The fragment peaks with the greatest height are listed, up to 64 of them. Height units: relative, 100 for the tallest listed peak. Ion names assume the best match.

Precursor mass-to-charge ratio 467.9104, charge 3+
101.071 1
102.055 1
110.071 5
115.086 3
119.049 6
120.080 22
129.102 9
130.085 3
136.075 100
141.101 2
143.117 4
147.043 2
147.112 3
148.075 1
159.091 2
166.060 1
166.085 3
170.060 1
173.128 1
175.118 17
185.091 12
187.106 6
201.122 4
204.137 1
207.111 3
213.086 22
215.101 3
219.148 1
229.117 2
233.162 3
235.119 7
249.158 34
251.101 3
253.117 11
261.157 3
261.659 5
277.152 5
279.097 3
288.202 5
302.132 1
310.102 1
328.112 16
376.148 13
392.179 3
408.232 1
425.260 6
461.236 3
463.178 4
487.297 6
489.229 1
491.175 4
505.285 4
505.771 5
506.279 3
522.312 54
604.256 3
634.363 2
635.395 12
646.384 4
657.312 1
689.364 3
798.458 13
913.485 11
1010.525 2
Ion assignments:
175.118  y1 +R
288.202  y2 +L
425.260  y3 +H
522.312  y4 +P
261.659  y4 2+
635.395  y5 +L
798.458  y6 +Y
913.485  y7 +D
505.771  y8 2+ +P
277.152  b2 +YL
392.179  b3 +D
489.229  b4 +P
604.256  b5 +D
408.232  y3-NH3
505.285  y4-NH3
249.158  a2
461.236  a4
185.091  internal-DP-CO
201.122  internal-LD-CO
213.086  internal-DP
229.117  internal-LD
235.119  internal-PH
251.101  internal-DY-CO
279.097  internal-DY
328.112  internal-DPD
376.148  internal-PDY
491.175  internal-DPDY
110.071  H immonium
136.075  Y immonium
What it could be:
1. YLDPDYLPHLR, probability 99%
Modifications: none
Error: +0.4 ppm
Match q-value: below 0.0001
Protein match: FAS1 domain-containing protein (PHATR_10261, B5Y5J0)
Location: 66-76
Organism: Phaeodactylum tricornutum
Residues whose order the peaks leave open: Y1-L2

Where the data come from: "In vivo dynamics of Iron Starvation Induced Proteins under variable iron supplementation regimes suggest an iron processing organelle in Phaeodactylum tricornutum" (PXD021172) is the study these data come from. The sample derives from Phaeodactylum tricornutum. Conditions of this sample: material: cells. Protease: trypsin. The instrument used was Q Exactive Plus.